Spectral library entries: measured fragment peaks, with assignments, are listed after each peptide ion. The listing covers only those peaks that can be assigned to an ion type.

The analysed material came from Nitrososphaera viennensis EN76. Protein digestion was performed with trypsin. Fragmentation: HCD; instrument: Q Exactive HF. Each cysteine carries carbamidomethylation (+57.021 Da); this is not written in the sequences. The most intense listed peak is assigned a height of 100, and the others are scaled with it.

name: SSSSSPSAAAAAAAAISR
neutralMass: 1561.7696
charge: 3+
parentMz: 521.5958
productMz: [143.081, 147.076, 157.060, 157.096, 158.092, 167.081, 175.071, 175.118, 185.091, 214.118, 238.118, 244.092, 245.124, 256.128, 262.102, 262.150, 285.155, 294.678, 327.164, 331.124, 375.234, 398.203, 418.156, 436.166, 446.270, 469.238, 517.307, 564.310, 588.344, 602.240, 659.380, 673.277, 691.286, 730.418, 744.314, 762.323, 801.454, 815.353, 833.363, 872.492, 886.387, 904.398, 943.529, 975.430, 1030.557]
intensity: [27, 32, 10, 4, 6, 4, 27, 25, 8, 17, 7, 18, 10, 8, 3, 15, 12, 3, 13, 9, 27, 7, 6, 6, 67, 4, 95, 13, 100, 7, 96, 9, 10, 62, 10, 21, 31, 7, 19, 18, 7, 15, 9, 3, 9]
label: ["int. AA", "a2", "b2-H2O", "int. SP-CO", "y1-NH3", "int. SP-H2O", "b2", "y1", "int. SP", "int. AAA", "int. PSA-H2O", "b3-H2O", "y2-NH3", "int. PSA", "b3", "y2", "int. AAAA", "y6 2+", "int. PSAA", "b4-H2O", "y3", "int. PSAAA", "b5-H2O", "b5", "y4", "int. PSAAAA", "y5", "y13 2+", "y6", "b7-H2O", "y7", "b8-H2O", "b8", "y8", "b9-H2O", "b9", "y9", "b10-H2O", "b10", "y10", "b11-H2O", "b11", "y11", "b12", "y12"]
Probability correct: 0.99

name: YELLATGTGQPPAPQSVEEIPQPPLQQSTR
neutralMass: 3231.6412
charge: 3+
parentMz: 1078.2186
productMz: [136.075, 175.118, 198.123, 226.118, 259.092, 265.116, 266.149, 293.112, 295.139, 313.149, 339.200, 363.198, 394.207, 406.195, 412.217, 415.228, 436.251, 463.755, 491.255, 519.279, 541.260, 567.796, 576.310, 578.287, 590.316, 619.314, 632.851, 670.302, 673.355, 691.364, 732.395, 748.380, 829.450, 831.420, 849.435, 888.440, 906.459, 909.478, 926.503, 967.497, 1016.502, 1034.512, 1054.562, 1091.563, 1100.071, 1134.589, 1151.613, 1264.702, 1281.642, 1299.651, 1393.744, 1522.782, 1708.876, 2082.025]
intensity: [1, 2, 3, 16, 2, 1, 4, 6, 3, 3, 1, 2, 3, 6, 2, 2, 1, 34, 5, 2, 3, 1, 13, 3, 3, 2, 2, 7, 2, 2, 1, 1, 5, 2, 3, 2, 2, 4, 42, 2, 9, 16, 3, 1, 32, 3, 100, 4, 2, 6, 3, 4, 2, 2]
label: ["immonium Y", "y1", "int. QP-CO", "int. QP", "int. EE", "a2", "int. PPA", "b2", "int. PQS-H2O", "int. PQS", "int. IPQ", "y3", "int. QPPA", "b3", "int. PQSV", "y7 2+", "int. IPQP", "y8 2+", "y4", "b4", "int. PQSVE", "y10-NH3 2+", "y10 2+", "int. PPAPQS", "b5", "y5", "y11 2+", "int. PQSVEE", "b6-H2O", "b6", "y6", "b7", "y7", "b8-H2O", "b8", "b9-H2O", "b9", "y8-NH3", "y8", "y17 2+", "b10-H2O", "b10", "y9", "y20-NH3 2+", "y20 2+", "y10-NH3", "y10", "y11", "b13-H2O", "b13", "y12", "y13", "y15", "b20"]
Probability correct: 0.99